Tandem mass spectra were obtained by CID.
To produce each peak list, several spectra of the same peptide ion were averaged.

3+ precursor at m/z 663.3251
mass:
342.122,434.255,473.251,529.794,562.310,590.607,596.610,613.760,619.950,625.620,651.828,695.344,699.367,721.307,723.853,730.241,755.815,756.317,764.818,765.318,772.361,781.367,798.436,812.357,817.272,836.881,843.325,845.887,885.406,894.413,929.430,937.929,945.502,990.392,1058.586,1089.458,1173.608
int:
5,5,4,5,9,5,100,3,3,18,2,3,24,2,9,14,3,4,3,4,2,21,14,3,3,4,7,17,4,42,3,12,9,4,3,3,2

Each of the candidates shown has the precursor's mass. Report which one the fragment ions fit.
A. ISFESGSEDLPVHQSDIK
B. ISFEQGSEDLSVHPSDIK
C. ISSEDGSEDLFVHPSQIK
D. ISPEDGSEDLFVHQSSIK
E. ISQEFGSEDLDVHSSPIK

Chosen: D (ISPEDGSEDLFVHQSSIK). b and y ions matched in the spectrum: 2 for A, 2 for B, 2 for C, 16 for D and 2 for E.

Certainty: firm, 99%
Assigned peaks: 434.26 = y4, 562.31 = y5, 699.37 = y6, 798.44 = y7, 945.50 = y8, 473.25 = y8^2, 1058.59 = y9, 529.79 = y9^2, 1173.61 = y10, 651.83 = y11^2, 695.34 = y12^2, 723.85 = y13^2, 781.37 = y14^2, 845.89 = y15^2, 894.41 = y16^2, 596.61 = y16^3, 937.93 = y17^2, 625.62 = y17^3, 772.36 = y14-H2O^2, 836.88 = y15-H2O^2, 885.41 = y16-H2O^2, 812.36 = b15-H2O^2, 342.12 = internal-PED